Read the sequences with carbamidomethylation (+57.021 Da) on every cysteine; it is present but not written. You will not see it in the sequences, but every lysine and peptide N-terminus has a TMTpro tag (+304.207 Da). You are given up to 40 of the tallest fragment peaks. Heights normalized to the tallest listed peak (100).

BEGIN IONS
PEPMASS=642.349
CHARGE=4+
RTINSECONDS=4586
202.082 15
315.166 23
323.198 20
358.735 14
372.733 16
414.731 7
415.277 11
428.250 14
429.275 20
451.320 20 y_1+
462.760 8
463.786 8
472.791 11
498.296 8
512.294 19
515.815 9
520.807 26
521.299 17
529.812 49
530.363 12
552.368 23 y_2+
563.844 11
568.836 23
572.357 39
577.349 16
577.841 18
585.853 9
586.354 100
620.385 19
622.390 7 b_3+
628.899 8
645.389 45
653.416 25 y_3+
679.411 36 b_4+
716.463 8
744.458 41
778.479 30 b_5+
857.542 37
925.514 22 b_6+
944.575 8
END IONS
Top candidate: GFLGVM(+15.99)PAYSAAEDALTTK (strong, 90%)
Modifications: oxidation on M6 | Chemical formula: C103[13C]14H186N22[15N]4O35S | Monoisotopic mass: 2565.3646 Da | Backbone bonds with an ion: 7 of 18 | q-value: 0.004 | Protein's organism: Mus musculus | Measured neutral mass: 2565.367 Da | Order not fixed by the main ion series: G1-L3, P7-L16

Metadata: Origin (species): Mus musculus. Conditions of this sample: extract: streptavidin-enriched biotinylated proteins; fraction: fraction 9. Proteins were proteolysed with trypsin. The fragmentation method was HCD.